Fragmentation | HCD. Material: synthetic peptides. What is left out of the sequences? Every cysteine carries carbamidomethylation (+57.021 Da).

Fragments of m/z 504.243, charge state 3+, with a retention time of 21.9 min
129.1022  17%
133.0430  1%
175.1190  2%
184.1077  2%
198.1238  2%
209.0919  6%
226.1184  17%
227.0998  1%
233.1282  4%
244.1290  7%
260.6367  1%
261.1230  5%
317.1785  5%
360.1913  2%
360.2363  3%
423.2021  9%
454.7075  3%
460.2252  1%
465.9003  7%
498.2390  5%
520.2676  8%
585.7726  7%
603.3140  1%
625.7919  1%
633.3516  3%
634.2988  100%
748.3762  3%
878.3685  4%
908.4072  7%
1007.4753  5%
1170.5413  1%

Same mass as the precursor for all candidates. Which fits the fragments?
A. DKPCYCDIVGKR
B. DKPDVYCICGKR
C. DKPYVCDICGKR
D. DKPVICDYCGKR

Option C. For the b and y ions, the match counts are 6 for A, 11 for B, 16 for C and 8 for D.

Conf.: 0.98
Annotation: 133.0430 C(cam) immonium; 175.1190 y1; 226.1184 b2-H2O; 227.0998 b2-NH3; 233.1282 int. PY-CO; 244.1290 b2; 260.6367 y4++; 261.1230 int. PY; 317.1785 y5++; 360.1913 int. PYV; 360.2363 y3; 423.2021 y10+++; 454.7075 y7++; 465.9003 y11+++; 498.2390 precursor-H2O+++; 520.2676 y4; 585.7726 y9++; 603.3140 b5; 625.7919 y10-NH3++; 633.3516 y5; 634.2988 y10++; 748.3762 y6; 878.3685 b7; 908.4072 y7; 1007.4753 y8; 1170.5413 y9